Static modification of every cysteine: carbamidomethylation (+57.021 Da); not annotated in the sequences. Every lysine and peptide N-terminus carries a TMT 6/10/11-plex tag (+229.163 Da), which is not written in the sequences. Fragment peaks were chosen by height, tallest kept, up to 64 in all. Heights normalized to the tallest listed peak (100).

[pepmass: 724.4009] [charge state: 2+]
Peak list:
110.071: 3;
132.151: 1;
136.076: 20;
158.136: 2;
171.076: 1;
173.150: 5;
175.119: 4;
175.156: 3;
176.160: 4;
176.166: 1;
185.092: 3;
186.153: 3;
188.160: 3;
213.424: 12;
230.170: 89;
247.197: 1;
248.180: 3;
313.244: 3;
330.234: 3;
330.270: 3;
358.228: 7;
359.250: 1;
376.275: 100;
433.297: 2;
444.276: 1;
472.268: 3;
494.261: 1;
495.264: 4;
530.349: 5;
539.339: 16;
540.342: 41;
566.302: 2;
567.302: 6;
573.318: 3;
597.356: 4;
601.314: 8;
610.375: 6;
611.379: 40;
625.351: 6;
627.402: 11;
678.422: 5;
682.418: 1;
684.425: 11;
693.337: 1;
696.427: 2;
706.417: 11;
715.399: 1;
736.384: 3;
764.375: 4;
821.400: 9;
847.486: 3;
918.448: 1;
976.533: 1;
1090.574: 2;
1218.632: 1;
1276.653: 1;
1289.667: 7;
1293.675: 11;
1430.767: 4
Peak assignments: 136.076 imm. Y, 230.170 cleaved tag, 330.234 a1, 358.228 b1, 359.250 y1-NH3, 376.275 y1, 433.297 y2, 444.276 a2, 472.268 b2, 530.349 y3, 573.318 a3, 601.314 b3, 610.375 y4-NH3, 627.402 y4, 684.425 y5, 715.399 parent-H2O²⁺, 736.384 a4, 764.375 b4, 821.400 b5, 847.486 y6, 918.448 b6, 976.533 y7, 1090.574 y8
Interpretation: QNEYGPPGK
Confidence in the match: almost certain
Modified residues: only the fixed ones
Monoisotopic mass: 1446.7873 Da
Precursor mass error: -0.0 ppm
Intensity explained: 57%
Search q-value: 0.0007
Species: Homo sapiens
Measured neutral mass: 1446.787 Da

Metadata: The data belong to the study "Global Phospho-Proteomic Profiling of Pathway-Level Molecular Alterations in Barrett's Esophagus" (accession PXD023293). Material from Homo sapiens was analysed. Enzyme: trypsin. Mass spectrometer used: Q Exactive HF-X. Where isotope peaks gave a fragment's charge, it was converted to its singly charged m/z.